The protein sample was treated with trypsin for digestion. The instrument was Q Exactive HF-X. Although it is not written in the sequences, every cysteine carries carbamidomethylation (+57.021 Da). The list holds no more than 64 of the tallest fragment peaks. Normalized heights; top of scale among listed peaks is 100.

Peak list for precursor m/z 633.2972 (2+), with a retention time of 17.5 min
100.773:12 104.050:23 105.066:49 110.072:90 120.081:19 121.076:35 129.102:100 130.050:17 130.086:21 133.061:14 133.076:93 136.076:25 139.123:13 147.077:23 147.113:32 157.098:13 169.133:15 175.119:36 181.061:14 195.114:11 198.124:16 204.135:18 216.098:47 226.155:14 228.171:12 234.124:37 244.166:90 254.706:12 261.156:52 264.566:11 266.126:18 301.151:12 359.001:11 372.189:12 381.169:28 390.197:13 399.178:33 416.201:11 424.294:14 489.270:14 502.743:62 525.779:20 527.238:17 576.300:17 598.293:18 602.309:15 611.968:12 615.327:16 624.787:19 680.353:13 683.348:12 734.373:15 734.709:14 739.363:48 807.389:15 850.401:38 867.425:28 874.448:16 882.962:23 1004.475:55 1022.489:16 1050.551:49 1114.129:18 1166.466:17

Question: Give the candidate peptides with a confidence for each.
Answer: NFHQYSVEGGK
Estimated probability: 0.99

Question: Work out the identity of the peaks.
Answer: immonium H 110.072; immonium F 120.081; y1-H2O 129.102; y1-NH3 130.086; immonium Y 136.076; y1 147.113; y2 204.135; a2 234.124; y3 261.156; y4-H2O 372.189; b3-H2O 381.169; y4 390.197; b3 399.178; y5 489.270; y9^2 502.743; b4 527.238; y6 576.300; p-NH3^2 624.787; y7 739.363; y8-NH3 850.401; y8 867.425; y9 1004.475

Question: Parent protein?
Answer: Protein S100-A14 (S100A14, Q9HCY8, Homo sapiens), residues 28 to 38.

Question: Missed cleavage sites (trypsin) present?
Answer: No missed sites.

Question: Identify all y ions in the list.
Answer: y1, y2, y3, y4, y5, y6, y7, y8 and y9.

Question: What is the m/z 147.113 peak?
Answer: m/z 147.113, ion y1, the last residue (K), charge 1+.